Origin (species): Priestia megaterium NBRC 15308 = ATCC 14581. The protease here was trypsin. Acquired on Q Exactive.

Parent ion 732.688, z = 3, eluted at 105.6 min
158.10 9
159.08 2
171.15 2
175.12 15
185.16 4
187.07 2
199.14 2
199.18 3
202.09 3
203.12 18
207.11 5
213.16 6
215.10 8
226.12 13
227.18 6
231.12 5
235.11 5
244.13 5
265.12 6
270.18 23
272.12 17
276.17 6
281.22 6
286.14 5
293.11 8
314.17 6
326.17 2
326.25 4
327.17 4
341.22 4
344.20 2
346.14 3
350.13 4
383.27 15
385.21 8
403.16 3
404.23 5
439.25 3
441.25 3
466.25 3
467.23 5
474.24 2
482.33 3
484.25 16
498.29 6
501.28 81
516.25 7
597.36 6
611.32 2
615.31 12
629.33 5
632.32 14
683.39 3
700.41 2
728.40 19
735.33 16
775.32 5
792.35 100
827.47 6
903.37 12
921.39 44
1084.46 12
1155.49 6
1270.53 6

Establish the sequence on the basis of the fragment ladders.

Precursor m/z 732.688, charge 3+, neutral mass 2195.042 Da.

Series: y; read from: C-terminus; start: water plus a proton (19.018):
y1 175.12: +156.10 = R
y2 276.17: +101.05 = T
y3 404.23: +128.06 = Q
y4 501.28: +97.05 = P
y5 632.32: +131.04 = M
y6 735.33: +103.01 = C
y7 792.35: +57.02 = G
y8 921.39: +129.04 = E
y9 1084.46: +163.07 = Y
y10 1155.49: +71.03 = A
y11 1270.53: +115.04 = D
From the last y ion to the intact peptide (MH+): 925.52 = a gap of unknown composition

In the b series, reading runs from the N-terminus and begins at a proton (1.007):
b2 231.12: +230.11 = possibly M + V (order not shown)
b3 346.14: +115.02 = D
b4 403.16: +57.02 = G
b6 615.31: +212.15 = possibly L/I + V (order not shown)
b7 728.40: +113.09 = L/I
b8 827.47: +99.07 = V

Given the precursor mass, the b ion at 827.47 and the y ion at 1270.53 break bonds that are 99.06 apart: V

Putting the steps together: [230.11 Da]DG[212.15 Da]LVVDAYEGCMPQTR. This is not a full sequence. Read L as L or I.

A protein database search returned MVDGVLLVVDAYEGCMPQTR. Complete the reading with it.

- MV: calculated 230.109, observed 230.11
- VL: calculated 212.152, observed 212.15
Total: 2195.042 Da calculated, 2195.042 Da from the precursor.

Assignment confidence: 0.99
Annotated peaks:
- 792.35: y_7
- 501.28: y_4
- 921.39: y_8
- 270.18: int(GVL)
- 728.40: b_7
- 203.12: a_2
- 272.12: int(VDG)
- 484.25: y_4-17
- 735.33: y_6
- 175.12: y_1
- 383.27: int(GVLL)
- 632.32: y_5
- 226.12: int(PQ)
- 903.37: y_8-18
- 1084.46: y_9
- 615.31: b_6
- 215.10: int(VD)
- 293.11: int(YE)
- 385.21: int(DGVL)
- 213.16: int(VL)
- 1155.49: y_10
- 1270.53: y_11
- 827.47: b_8
- 265.12: int(YE-28)
- 227.18: int(LL)
- 276.17: y_2
- 314.17: int(VVD)
- 286.14: int(VDA)
- 231.12: b_2
- 207.11: int(AY-28)
- 775.32: y_7-17
- 404.23: y_3
- 235.11: int(AY)
- 327.17: int(PQT)
- 185.16: int(VL-28)
- 350.13: int(DAY)
- 326.25: int(VLL)
- 403.16: b_4
- 346.14: b_3
- 199.18: int(LL-28)
- 159.08: int(DA-28)
- 171.15: int(VV-28)
- 187.07: int(DA)
- 700.41: a_7
- 199.14: int(VV)